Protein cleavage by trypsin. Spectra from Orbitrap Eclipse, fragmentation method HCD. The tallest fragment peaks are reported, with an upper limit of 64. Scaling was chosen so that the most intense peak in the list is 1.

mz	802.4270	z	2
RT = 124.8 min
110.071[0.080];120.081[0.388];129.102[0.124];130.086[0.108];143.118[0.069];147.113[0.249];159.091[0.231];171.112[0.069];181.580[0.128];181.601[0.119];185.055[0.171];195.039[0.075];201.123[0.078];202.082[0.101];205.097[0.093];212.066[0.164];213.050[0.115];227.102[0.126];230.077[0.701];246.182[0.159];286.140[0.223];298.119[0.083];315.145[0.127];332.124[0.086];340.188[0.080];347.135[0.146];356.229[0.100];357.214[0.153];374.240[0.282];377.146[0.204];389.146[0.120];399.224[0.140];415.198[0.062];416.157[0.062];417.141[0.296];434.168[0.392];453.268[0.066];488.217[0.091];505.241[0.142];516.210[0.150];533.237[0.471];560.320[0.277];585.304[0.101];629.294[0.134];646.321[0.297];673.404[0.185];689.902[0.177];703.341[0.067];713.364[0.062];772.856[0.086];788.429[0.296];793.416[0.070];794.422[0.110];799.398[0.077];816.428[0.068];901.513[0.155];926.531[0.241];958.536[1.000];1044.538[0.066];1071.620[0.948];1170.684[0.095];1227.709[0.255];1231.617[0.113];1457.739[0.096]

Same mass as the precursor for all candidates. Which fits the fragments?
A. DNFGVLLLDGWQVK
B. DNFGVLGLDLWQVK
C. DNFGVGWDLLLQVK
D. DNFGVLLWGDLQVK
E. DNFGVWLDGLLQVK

B: DNFGVLGLDLWQVK. Matches (b and y ions) = 15 for A, 20 for B, 11 for C, 13 for D and 11 for E.

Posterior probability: 99%
Ion assignments:
| m/z | ion |
|---|---|
| 958.536 | y(8) |
| 1071.620 | y(9) |
| 230.077 | b(2) |
| 533.237 | b(5) |
| 434.168 | b(4) |
| 120.081 | imm F |
| 646.321 | b(6) |
| 788.429 | y(6) |
| 417.141 | b(4)-NH3 |
| 374.240 | y(3) |
| 560.320 | y(4) |
| 1227.709 | y(11) |
| 147.113 | y(1) |
| 159.091 | imm W |
| 286.140 | int GLD |
| 377.146 | b(3) |
| 673.404 | y(5) |
| 212.066 | b(2)-H2O |
| 246.182 | y(2) |
| 901.513 | y(7) |
| 357.214 | y(3)-NH3 |
| 516.210 | b(5)-NH3 |
| 505.241 | a(5) |
| 399.224 | int LGLD |
| 629.294 | b(6)-NH3 |
| 315.145 | int WQ |
| 129.102 | y(1)-H2O |
| 213.050 | b(2)-NH3 |
| 130.086 | y(1)-NH3 |
| 202.082 | a(2) |
| 356.229 | y(3)-H2O |
| 1457.739 | b(13) |
| 1170.684 | y(10) |
| 205.097 | int FG |
| 799.398 | b(8)-NH3 |
| 793.416 | parent-H2O^2 |
| 143.118 | int LG-CO |
| 171.112 | int LG |
| 816.428 | b(8) |
| 703.341 | b(7) |
| 1044.538 | b(10) |
| 415.198 | int DLW |
| 416.157 | b(4)-H2O |